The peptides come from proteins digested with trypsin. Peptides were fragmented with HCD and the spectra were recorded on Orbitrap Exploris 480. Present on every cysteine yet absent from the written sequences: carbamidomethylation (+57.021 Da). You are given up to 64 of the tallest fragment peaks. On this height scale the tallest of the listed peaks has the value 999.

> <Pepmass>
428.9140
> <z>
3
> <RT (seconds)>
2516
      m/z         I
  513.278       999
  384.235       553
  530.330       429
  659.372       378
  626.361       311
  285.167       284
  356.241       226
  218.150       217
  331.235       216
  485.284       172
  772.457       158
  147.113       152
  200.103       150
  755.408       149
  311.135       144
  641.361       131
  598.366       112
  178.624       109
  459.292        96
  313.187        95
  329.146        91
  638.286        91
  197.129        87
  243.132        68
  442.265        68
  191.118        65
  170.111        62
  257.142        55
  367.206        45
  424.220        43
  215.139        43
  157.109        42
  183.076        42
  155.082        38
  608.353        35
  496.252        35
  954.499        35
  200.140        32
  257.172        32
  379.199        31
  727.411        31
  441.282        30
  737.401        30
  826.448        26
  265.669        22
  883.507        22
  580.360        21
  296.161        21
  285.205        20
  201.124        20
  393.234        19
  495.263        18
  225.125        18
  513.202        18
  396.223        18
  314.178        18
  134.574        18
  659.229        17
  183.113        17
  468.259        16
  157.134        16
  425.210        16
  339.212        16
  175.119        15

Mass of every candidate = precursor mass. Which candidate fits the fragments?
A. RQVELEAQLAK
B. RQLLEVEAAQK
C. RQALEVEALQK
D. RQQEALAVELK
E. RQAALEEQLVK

RQVELEAQLAK, listed as A. Ion types: b and y; matched: 16 for A, 2 for B, 4 for C, 3 for D and 2 for E.

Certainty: confident, 99%
Identified fragments: y1 +K (147.113), y2 +A (218.150), y3 +L (331.235), y4 +Q (459.292), y5 +A (530.330), y5++ (265.669), y6 +E (659.372), y7 +L (772.457), b2 +RQ (285.167), b3 +V (384.235), b4 +E (513.278), b4++ (257.142), b5 +L (626.361), b6 +E (755.408), b7 +A (826.448), b8 +Q (954.499), y2-H2O (200.140), y2-NH3 (201.124), y4-H2O (441.282), y4-NH3 (442.265), y6-H2O (641.361), b2-NH3++ (134.574), b3-NH3 (367.206), b4-H2O (495.263), b4-NH3 (496.252), b5-H2O (608.353), b6-H2O (737.401), a2 (257.172), a3 (356.241), a4 (485.284), a5 (598.366), a6 (727.411), internal AQ (200.103), internal EL-CO (215.139), internal EL-H2O (225.125), internal EL (243.132), internal EAQ-H2O (311.135), internal AQL (313.187), internal EAQ (329.146)